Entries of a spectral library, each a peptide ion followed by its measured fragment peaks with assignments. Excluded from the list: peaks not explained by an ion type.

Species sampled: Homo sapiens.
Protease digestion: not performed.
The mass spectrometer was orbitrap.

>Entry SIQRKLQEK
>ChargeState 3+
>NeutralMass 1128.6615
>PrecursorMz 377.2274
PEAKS
[84.045,43] immonium E-18
[84.081,185] immonium K-17
[86.097,167] immonium L/I
[102.056,17] immonium E
[129.103,157] y1-18
[130.086,75] y1-17
[147.113,86] y1
[173.129,771] a2
[201.123,92] b2
[242.150,13] internal IQ
[258.109,15] internal QE
[258.145,40] y2-18
[276.155,33] y2
[285.167,15] internal QR
[363.734,27] b6^2+
[371.556,24] precursor-17^3+
[386.203,28] y3-18
[387.186,30] y3-17
[404.215,20] y3
[413.262,40] internal QRK
[456.275,132] y7-18^2+
[517.298,36] y4
[526.348,24] internal IQRK
[613.379,35] b5
[645.394,15] y5
[708.452,29] b6-18
[801.495,42] y6
[912.529,437] y7-17
[929.552,999] y7
[983.571,30] b8
[1024.630,42] y8-18
[1042.637,360] y8
[1129.669,683] precursor
$$$$
Chance of being right: 99%